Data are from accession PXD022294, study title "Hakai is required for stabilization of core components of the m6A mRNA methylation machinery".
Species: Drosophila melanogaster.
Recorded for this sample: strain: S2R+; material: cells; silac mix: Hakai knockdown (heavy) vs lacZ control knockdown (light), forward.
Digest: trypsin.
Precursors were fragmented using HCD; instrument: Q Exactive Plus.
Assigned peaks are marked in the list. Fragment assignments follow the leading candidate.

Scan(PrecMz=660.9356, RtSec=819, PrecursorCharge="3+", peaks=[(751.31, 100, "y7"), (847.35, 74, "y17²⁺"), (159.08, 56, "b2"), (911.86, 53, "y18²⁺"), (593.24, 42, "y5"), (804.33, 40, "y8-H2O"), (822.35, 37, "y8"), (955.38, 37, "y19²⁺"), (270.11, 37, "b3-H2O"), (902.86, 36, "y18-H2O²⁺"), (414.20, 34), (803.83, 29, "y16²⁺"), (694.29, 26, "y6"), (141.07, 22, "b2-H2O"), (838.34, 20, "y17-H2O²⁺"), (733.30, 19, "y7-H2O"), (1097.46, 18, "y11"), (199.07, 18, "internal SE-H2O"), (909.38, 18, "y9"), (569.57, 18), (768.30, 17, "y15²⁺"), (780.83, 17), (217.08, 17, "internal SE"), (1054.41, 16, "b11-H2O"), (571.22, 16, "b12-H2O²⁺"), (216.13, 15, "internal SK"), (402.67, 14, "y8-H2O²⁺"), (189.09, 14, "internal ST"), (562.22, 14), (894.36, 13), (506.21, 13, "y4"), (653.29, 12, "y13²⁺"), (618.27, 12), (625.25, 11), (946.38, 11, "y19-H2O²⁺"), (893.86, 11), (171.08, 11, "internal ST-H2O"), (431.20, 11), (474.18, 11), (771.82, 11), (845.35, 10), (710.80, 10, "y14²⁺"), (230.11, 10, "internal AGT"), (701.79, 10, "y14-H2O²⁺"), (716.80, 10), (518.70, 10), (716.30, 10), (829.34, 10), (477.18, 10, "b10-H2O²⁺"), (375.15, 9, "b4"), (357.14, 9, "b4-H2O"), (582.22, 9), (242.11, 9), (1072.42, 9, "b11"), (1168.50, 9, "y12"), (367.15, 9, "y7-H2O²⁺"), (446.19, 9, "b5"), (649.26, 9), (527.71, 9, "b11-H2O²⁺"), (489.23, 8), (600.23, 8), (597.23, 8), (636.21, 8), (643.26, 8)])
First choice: ASESAN[+0.9840]DHASTSAGTSKDED (confidence 99%)
Mods: deamidation on N6 | Formula: C75H117N23O40 | Calculated mass: 1979.7828 Da | Matched intensity: 77% | Bond coverage: 15 of 19 | Taxon: Drosophila melanogaster | Measured neutral mass: 1979.785 Da | Residues the ladder does not order: S10-T11, K17-D20